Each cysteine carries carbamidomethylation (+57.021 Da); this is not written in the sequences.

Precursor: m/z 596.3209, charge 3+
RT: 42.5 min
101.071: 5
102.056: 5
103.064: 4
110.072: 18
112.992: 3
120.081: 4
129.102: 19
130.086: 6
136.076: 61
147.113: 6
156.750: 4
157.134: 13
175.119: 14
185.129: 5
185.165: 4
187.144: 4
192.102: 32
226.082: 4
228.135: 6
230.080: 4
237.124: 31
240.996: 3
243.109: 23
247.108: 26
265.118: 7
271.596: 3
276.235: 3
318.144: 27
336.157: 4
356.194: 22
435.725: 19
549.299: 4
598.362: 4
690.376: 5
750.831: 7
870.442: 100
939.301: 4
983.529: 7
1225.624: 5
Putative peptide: YTAILNQIPSHSSSIR (90%)
Modifications: none | Molecular formula: C78H127N23O25 | Theoretical neutral mass: 1785.9373 Da | Mass error: +2.0 ppm | Explained intensity: 76% | Cleavages seen: 7 of 15 | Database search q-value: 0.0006 | Protein: Collagen alpha-1(XIV) chain (COL14A1, Q05707) | Residues: 1635-1650 | Measured neutral mass: 1785.941 Da
Peak identities: 175.119 [y1 +R] | 549.299 [y5] | 870.442 [y8 +PSH] | 435.725 [y8++] | 983.529 [y9 +I] | 1225.624 [y11 +NQ] | 265.118 [b2 +YT] | 336.157 [b3 +A] | 247.108 [b2-H2O] | 318.144 [b3-H2O] | 237.124 [a2] | 157.134 [int(AI-CO)] | 185.129 [int(AI)] | 228.135 [int(LN)] | 243.109 [int(NQ)] | 356.194 [int(LNQ)] | 101.071 [imm. Q] | 110.072 [imm. H] | 136.076 [imm. Y]

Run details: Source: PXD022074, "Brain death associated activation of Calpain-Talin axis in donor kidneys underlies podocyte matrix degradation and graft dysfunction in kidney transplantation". Sample species: Homo sapiens. Conditions of this sample: run type: fraction series; material: kidney cortex biopsy, pooled; fraction: gel slice 04. Digest: trypsin. Instrument: Q Exactive HF.